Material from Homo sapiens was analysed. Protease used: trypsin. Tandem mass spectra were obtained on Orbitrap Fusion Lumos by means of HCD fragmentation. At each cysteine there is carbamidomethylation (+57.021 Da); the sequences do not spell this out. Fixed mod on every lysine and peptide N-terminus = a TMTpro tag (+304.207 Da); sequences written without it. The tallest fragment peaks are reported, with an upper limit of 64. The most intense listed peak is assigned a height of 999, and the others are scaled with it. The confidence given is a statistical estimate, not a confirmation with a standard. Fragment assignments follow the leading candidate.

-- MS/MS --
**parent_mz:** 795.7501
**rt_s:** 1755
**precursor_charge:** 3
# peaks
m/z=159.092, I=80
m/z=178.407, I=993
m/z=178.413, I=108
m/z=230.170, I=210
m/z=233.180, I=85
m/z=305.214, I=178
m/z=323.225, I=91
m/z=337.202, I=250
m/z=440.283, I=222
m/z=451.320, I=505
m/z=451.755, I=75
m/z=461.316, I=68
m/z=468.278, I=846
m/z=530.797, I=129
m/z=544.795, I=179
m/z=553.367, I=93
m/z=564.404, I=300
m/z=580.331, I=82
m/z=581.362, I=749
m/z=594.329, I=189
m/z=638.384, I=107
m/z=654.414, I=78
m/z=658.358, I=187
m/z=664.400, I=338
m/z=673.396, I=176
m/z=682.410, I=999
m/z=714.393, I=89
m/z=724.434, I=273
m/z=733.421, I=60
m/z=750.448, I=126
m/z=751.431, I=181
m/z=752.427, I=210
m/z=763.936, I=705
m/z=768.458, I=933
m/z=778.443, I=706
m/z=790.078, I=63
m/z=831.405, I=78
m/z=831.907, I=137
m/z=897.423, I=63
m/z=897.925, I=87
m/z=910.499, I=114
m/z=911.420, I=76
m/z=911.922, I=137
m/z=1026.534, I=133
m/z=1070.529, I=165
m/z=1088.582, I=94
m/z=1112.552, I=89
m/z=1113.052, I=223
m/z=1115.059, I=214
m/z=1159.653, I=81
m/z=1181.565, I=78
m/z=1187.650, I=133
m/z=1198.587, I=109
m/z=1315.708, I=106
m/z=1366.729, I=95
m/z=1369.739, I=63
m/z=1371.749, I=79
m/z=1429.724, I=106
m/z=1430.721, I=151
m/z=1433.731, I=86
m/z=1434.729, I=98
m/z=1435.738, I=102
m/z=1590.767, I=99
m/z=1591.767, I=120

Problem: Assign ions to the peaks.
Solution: 159.092: immonium W | 305.214: cleaved tag | 337.202: b3(2+) | 451.320: y1 | 451.755: b5(2+) | 461.316: b1 | 544.795: b6(2+) | 564.404: y2 | 594.329: b7(2+) | 658.358: b8(2+) | 673.396: b3 | 724.434: y3 | 778.443: y4-NH3 | 790.078: precursor-NH3(3+) | 831.405: b11(2+) | 831.907: b11(2+) M+1 | 910.499: y5 | 911.420: b12(2+) | 911.922: b12(2+) M+1 | 1070.529: y6 | 1088.582: b6 | 1159.653: a7 | 1181.565: y7-NH3 | 1187.650: b7 | 1198.587: y7 | 1315.708: b8 | 1590.767: b10 | 1591.767: b10 M+1

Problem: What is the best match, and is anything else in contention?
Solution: RPDQTWVQCDACLK (0.99)

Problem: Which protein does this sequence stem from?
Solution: MORC family CW-type zinc finger protein 3 (MORC3, Q14149), residues 405 to 418.

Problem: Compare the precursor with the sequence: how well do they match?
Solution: The error is +2.5 ppm relative to the theoretical m/z of 795.7481.